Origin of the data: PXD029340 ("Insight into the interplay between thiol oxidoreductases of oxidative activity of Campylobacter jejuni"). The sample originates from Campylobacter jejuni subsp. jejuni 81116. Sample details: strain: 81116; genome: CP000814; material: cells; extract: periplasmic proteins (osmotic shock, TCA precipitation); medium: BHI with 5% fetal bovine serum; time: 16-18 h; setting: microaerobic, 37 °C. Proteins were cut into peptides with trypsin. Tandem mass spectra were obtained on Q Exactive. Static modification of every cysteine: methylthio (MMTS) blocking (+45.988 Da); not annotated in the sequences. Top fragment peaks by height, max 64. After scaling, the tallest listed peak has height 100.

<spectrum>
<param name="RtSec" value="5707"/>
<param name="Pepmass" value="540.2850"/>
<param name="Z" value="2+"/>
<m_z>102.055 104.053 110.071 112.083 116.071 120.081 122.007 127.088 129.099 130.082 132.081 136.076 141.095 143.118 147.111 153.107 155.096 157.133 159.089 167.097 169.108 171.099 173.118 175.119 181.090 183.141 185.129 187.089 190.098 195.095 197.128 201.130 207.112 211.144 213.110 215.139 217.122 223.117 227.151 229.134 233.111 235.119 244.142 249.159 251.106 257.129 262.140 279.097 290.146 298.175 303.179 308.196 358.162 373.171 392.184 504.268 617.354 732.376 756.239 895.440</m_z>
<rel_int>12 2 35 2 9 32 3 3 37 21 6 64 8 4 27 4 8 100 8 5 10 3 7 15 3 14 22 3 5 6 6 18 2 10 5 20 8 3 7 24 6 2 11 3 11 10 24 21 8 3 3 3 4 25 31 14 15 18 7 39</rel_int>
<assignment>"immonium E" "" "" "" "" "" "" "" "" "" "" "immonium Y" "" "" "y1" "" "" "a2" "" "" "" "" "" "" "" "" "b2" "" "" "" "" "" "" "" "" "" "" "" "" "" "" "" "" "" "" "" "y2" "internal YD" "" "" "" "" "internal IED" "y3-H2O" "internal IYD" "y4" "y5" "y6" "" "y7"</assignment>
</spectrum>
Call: AIYDLIEDK [99%]
Formula: C49H78N10O17
Calculated mass: 1078.5546 Da
Backbone bonds with an ion: 6 of 8
From protein: Chaperone protein ClpB (clpB, Q9PI02)
Protein's organism: Campylobacter jejuni
Observed mass: 1078.555 Da